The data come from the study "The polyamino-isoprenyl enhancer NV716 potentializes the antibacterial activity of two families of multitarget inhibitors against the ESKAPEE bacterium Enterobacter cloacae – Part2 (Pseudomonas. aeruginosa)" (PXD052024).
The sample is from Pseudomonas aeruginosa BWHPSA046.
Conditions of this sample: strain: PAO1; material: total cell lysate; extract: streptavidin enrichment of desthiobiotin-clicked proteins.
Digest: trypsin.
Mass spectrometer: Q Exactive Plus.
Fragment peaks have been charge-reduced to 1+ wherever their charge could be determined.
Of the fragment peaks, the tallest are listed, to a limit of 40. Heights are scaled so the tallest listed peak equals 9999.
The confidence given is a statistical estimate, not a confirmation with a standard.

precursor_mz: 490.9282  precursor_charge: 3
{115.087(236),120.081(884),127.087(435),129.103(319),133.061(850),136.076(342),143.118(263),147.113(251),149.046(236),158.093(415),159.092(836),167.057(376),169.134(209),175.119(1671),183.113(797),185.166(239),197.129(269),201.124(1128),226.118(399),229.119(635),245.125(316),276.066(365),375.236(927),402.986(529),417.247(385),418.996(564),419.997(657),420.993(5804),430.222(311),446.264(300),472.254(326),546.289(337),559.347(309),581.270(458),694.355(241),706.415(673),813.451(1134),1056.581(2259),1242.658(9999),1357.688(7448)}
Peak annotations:
y1-NH3	158.093
imm(W)	159.092
y1	175.119
a2	201.124
b2	229.119
y3	417.247
internal WSR	430.222
y4	546.289
y7	813.451
y9	1056.581
y10	1242.658
y11	1357.688
Top candidate: LDWSRPAVELER
How sure: firm
Molecular formula: C65H103N19O20
Calculated mass: 1469.7627 Da
Error: +0.1 ppm
Matched intensity: 60%
Bonds covered: 7 of 11
Source protein: Methionyl-tRNA formyltransferase (fmt, O85732)
Protein positions: 215-226
Observed mass: 1469.763 Da